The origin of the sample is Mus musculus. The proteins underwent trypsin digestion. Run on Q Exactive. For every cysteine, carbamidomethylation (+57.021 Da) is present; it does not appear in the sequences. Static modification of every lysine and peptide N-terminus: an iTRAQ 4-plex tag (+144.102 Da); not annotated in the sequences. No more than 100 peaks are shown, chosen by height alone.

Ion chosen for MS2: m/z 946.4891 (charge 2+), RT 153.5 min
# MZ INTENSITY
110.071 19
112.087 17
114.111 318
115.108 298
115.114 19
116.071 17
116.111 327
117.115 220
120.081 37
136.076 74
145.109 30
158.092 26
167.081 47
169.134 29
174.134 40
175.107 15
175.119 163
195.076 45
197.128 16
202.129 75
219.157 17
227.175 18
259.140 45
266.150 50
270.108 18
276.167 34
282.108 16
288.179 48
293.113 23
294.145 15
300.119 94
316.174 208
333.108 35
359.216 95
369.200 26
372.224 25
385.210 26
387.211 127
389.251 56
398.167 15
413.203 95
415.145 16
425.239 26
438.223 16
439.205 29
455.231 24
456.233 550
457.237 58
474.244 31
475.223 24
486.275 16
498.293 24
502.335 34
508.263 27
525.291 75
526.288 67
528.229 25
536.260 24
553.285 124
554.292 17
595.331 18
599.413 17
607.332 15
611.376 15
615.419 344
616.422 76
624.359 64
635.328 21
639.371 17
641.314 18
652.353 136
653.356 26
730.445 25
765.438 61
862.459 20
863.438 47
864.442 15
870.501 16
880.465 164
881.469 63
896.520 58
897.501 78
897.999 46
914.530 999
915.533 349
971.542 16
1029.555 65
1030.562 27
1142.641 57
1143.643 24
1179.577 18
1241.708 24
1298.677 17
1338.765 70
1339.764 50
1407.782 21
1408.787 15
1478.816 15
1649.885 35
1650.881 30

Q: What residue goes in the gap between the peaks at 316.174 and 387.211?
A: Between the peaks lies a gap of 71.037, matching alanine (A), for which the residue mass is 71.037.

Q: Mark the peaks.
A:
175.119 y1+
276.167 y2+
389.251 y3+
502.335 y4+
615.419 y5+
730.445 y6+
914.530 y8+
1029.555 y9+
1142.641 y10+
1241.708 y11+
1338.765 y12+
202.129 b1+
316.174 b2+
387.211 b3+
158.092 y1-NH3+
259.140 y2-NH3+
372.224 y3-NH3+
896.520 y8-H2O+
1407.782 y13-H3PO4+
1478.816 y14-H3PO4+
369.200 b3-H2O+
456.233 b4-H3PO4+
553.285 b5-H3PO4+
652.353 b6-H3PO4+
765.438 b7-H3PO4+
880.465 b8-H3PO4+
1179.577 b11-H3PO4+
174.134 a1+
288.179 a2+
359.216 a3+
897.501 parent-H3PO4++
169.134 int. PV-CO
197.128 int. PV
227.175 int. LI
282.108 int. DPS-H2O
300.119 int. DPS
413.203 int. LDPS
415.145 int. DPSD
425.239 int. PVLD
526.288 int. PSDLI
639.371 int. PSDLIL
112.087 imm. R-NH3
145.109 tag ion
114.111 reporter
115.108 reporter
115.114 reporter
116.111 reporter
117.115 reporter
457.237 b4-H3PO4+ M+1
554.292 b5-H3PO4+ M+1
616.422 y5+ M+1
653.356 b6-H3PO4+ M+1
881.469 b8-H3PO4+ M+1
897.999 parent-H3PO4++ M+1
915.533 y8+ M+1
1030.562 y9+ M+1
1143.643 y10+ M+1
1339.764 y12+ M+1
1408.787 y13-H3PO4+ M+1

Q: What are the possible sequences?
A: GNAS[Phospho]PVLDPSDLILTR
Estimated probability: 99%
Close rivals: none in contention

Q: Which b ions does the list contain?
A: b1, b2 and b3.

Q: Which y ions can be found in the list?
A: y1, y2, y3, y4, y5, y6, y8, y9, y10, y11 and y12.